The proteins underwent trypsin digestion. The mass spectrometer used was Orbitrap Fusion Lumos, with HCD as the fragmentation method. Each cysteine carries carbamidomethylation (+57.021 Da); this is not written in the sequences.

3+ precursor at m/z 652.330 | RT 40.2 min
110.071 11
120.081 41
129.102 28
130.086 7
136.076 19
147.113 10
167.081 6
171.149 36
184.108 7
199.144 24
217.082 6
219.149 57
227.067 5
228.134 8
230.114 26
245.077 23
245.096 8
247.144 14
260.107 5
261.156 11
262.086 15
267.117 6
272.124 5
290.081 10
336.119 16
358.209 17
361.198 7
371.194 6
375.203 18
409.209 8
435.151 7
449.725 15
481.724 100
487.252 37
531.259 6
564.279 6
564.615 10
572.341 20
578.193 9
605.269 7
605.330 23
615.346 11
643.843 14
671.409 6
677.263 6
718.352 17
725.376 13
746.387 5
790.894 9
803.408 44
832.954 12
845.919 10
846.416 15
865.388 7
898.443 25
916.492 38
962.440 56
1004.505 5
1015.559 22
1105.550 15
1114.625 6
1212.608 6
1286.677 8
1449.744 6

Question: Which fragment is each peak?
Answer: 120.081: imm F, 129.102: y1-18, 130.086: y1-17, 136.076: imm Y, 147.113: y1, 219.149: a2, 247.144: b2, 261.156: y2, 272.124: internal GDV, 336.119: internal YGD, 371.194: internal GDVV, 375.203: b3, 487.252: y4, 615.346: y5, 643.843: y12(2+), 725.376: y13(2+), 746.387: y6, 790.894: y14(2+), 803.408: y7, 845.919: y15-18(2+), 846.416: y15-17(2+), 916.492: y8, 1015.559: y9, 1114.625: y10, 1286.677: y12, 1449.744: y13

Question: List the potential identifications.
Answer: FVQMYGDVVLGMKPENK
Reliability: 0.99
Probable second peptide in the scan: EDVPM(+15.99)LDEWR, charge 2, m/z 653.29; its peaks: 245.077: b2, 361.198: y2, 605.269: y4, 718.352: y5, 865.388: y6, 962.440: y7